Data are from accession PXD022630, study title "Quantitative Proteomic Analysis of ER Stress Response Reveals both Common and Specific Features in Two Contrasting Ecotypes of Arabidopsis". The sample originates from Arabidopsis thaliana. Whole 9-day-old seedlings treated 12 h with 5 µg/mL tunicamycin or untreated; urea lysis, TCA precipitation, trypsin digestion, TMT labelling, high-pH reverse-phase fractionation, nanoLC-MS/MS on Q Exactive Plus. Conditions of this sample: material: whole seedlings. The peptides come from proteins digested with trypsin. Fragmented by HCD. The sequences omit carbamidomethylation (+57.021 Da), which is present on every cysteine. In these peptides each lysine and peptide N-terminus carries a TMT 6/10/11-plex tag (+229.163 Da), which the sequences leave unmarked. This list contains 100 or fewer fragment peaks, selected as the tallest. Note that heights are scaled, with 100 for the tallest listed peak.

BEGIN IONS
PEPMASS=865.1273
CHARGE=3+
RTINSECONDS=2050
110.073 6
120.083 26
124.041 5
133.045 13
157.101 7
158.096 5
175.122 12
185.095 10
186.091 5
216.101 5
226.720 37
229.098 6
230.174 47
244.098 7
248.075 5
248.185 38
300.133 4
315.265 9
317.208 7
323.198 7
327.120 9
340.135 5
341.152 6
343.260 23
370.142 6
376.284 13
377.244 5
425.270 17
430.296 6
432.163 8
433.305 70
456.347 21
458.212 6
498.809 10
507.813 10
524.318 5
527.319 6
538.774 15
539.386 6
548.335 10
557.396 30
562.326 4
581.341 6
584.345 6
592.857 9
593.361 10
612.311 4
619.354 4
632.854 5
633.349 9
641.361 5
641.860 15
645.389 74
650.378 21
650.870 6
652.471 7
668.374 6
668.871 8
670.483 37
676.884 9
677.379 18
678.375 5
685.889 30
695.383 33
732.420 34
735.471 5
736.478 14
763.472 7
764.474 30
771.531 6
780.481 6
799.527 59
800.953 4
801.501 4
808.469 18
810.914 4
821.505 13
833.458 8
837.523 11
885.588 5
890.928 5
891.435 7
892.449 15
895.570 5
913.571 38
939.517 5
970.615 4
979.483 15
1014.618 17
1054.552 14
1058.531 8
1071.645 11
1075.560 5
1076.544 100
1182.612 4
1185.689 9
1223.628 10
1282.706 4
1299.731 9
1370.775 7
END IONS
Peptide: ILTLENTGNNAFPSCSPDGK
Match confidence: secure, 99%
Elemental formula: C106[13C]8H183N27[15N]2O37S; Calculated mass: 2592.3259 Da; Error: +13.1 ppm; Explained intensity: 58%
Assignments: imm F = 120.083 | imm C(cam) = 133.045 | internal-PS-CO = 157.101 | internal-NA-CO = 158.096 | internal-PS = 185.095 | internal-NA = 186.091 | internal-NT = 216.101 | internal-NN = 229.098 | whole tag = 230.174 | internal-EN = 244.098 | internal-SC = 248.075 | internal-NNA = 300.133 | a1 = 315.265 | y4 2+ = 323.198 | b1 = 343.260 | y1 = 376.284 | internal-PSCS = 432.163 | y2 = 433.305 | b2 = 456.347 | y8 2+ = 538.774 | b3-H2O = 539.386 | y3 = 548.335 | b3 = 557.396 | y9 2+ = 612.311 | y4 = 645.389 | b4-H2O = 652.471 | b4 = 670.483 | y5 = 732.420 | a5 = 771.531 | b5 = 799.527 | a6 = 885.588 | y6 = 892.449 | b6 = 913.571 | y7 = 979.483 | b7 = 1014.618 | y8-H2O = 1058.531 | b8 = 1071.645 | y8 = 1076.544 | b9 = 1185.689 | b10-NH3 = 1282.706 | b10 = 1299.731 | b11 = 1370.775